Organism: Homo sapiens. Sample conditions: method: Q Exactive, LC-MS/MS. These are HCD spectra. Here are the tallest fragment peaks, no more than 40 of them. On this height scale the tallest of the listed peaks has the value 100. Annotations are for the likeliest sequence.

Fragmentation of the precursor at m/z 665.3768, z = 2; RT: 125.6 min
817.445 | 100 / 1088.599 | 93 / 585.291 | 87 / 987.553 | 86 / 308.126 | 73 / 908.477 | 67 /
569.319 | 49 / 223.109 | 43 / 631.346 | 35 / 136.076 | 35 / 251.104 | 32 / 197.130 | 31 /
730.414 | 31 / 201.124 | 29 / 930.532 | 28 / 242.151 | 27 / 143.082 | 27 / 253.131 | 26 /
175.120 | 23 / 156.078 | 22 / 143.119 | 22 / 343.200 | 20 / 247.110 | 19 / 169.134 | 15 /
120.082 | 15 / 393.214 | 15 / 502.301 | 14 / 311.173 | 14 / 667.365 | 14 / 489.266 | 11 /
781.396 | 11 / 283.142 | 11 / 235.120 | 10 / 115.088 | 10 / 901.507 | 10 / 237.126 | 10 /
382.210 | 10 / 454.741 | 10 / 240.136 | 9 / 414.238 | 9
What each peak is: y1 +R at 175.120; y4 +EVV at 502.301; y5 +E at 631.346; y6 +V at 730.414; y7 +S at 817.445; y8 +L at 930.532; y9 +G at 987.553; y10 +T at 1088.599; b2 +AA at 143.082; b3 +V at 242.151; b4 +T at 343.200; b5-H2O at 382.210; a2 at 115.088; VT internal at 201.124
Best hit: AAVTGLSVEEVVR, almost certain, 99%
PTMs: none
Chemical formula: C57H100N16O20
Calculated mass: 1328.7300 Da
Cleavages seen: 9 of 12
Observed mass: 1328.739 Da